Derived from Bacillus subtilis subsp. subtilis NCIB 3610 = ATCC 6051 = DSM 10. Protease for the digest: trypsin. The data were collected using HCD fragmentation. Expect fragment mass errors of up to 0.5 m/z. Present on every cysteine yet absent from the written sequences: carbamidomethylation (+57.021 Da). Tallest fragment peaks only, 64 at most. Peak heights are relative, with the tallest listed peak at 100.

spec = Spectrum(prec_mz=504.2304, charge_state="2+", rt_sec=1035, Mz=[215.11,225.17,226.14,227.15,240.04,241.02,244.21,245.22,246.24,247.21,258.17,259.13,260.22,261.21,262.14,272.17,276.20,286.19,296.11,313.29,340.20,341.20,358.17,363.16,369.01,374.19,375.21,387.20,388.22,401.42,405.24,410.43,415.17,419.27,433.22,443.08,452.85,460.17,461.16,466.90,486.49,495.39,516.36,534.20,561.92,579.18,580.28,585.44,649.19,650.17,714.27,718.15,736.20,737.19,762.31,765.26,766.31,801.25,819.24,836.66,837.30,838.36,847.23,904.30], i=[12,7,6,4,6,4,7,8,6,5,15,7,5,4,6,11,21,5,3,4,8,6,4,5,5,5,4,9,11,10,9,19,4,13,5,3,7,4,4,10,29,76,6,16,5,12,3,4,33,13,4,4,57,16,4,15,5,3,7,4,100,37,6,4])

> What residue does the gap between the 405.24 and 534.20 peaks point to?
The residue matching the gap of 128.96 is glutamate (E), residue mass 129.04.

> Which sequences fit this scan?
GLTSDEEEK
Chance of being right: 99%

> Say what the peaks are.
244.21 [a(3)], 258.17 [y(2)-18], 272.17 [b(3)], 276.20 [y(2)], 387.20 [y(3)-18], 388.22 [y(3)-17], 405.24 [y(3)], 419.27 [y(7)^2], 466.90 [y(8)-18^2], 495.39 [precursor-18^2], 534.20 [y(4)], 649.19 [y(5)], 650.17 [y(5) isotope], 714.27 [b(7)-18], 736.20 [y(6)], 737.19 [y(6) isotope], 819.24 [y(7)-18], 837.30 [y(7)], 838.36 [y(7) isotope]

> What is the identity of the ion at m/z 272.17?
m/z 272.17, ion b(3), the first 3 residues (GLT), charge 1+.

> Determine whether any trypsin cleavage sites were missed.
None present.